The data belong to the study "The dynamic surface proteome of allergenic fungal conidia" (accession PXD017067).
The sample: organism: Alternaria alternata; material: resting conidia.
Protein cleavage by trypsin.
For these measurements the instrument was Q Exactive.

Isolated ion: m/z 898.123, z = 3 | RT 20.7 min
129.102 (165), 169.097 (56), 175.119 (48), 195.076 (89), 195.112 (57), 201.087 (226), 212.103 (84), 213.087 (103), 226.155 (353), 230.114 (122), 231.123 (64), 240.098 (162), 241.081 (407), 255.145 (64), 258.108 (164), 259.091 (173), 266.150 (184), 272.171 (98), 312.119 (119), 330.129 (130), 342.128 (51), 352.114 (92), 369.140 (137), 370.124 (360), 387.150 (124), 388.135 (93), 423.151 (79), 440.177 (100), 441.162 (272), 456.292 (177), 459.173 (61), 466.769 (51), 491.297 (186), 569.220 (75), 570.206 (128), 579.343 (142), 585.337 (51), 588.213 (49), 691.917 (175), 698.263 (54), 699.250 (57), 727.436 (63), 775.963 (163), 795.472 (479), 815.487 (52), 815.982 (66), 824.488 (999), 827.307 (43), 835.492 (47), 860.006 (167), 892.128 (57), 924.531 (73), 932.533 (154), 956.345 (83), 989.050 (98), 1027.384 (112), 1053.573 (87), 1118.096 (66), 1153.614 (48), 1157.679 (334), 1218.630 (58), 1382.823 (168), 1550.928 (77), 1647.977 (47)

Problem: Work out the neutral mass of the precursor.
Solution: With 1.00728 as the proton mass, (m/z − 1.00728) × 3 = 2691.347 Da.

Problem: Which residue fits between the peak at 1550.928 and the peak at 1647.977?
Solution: A gap of 97.049 fits proline (P), residue mass 97.053.

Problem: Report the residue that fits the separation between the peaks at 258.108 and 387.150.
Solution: The distance between the peaks is 129.042, which fits the residue mass of glutamate (E), 129.043.

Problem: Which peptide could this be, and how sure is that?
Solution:
- QEEAEEEEAPPAPKPKHPLEALPR [high]

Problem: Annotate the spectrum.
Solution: int AP = 169.097; y1+ = 175.119; int PP = 195.112; int EA = 201.087; int PK = 226.155; a2+ = 230.114; b2-H2O+ = 240.098; b2-NH3+ = 241.081; y2-NH3+ = 255.145; b2+ = 258.108; int EE = 259.091; int APP = 266.150; y2+ = 272.171; int EEA-H2O = 312.119; int EEA = 330.129; b3-H2O+ = 369.140; b3-NH3+ = 370.124; b3+ = 387.150; int EEE = 388.135; b4-H2O+ = 440.177; b4-NH3+ = 441.162; y4+ = 456.292; int EEAE = 459.173; y8++ = 466.769; int PPAPK = 491.297; b5-H2O+ = 569.220; b5-NH3+ = 570.206; y10++ = 579.343; y5+ = 585.337; y12++ = 691.917; b6-H2O+ = 698.263; b6-NH3+ = 699.250; y13++ = 727.436; y14++ = 775.963; y7+ = 795.472; y15-H2O++ = 815.487; y15-NH3++ = 815.982; y15++ = 824.488; b7-H2O+ = 827.307; y16++ = 860.006; p-H2O+++ = 892.128; y17++ = 924.531; y8+ = 932.533; b8-H2O+ = 956.345; y18++ = 989.050; b9-H2O+ = 1027.384; y19++ = 1053.573; y20++ = 1118.096; y21++ = 1153.614; y10+ = 1157.679; y12+ = 1382.823; y14+ = 1550.928; y15+ = 1647.977

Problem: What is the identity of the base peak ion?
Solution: Identity of m/z 824.488: y15++ - the last 15 residues (PPAPKPKHPLEALPR), charge 2+.

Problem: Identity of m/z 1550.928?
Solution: m/z 1550.928 is assigned as y14+, that is, the last 14 residues (PAPKPKHPLEALPR), charge 1+.

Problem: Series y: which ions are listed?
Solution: y1, y2, y4, y5, y7, y8, y10, y12, y13, y14, y15, y16, y17, y18, y19, y20 and y21.

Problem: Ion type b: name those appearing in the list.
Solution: b2 and b3.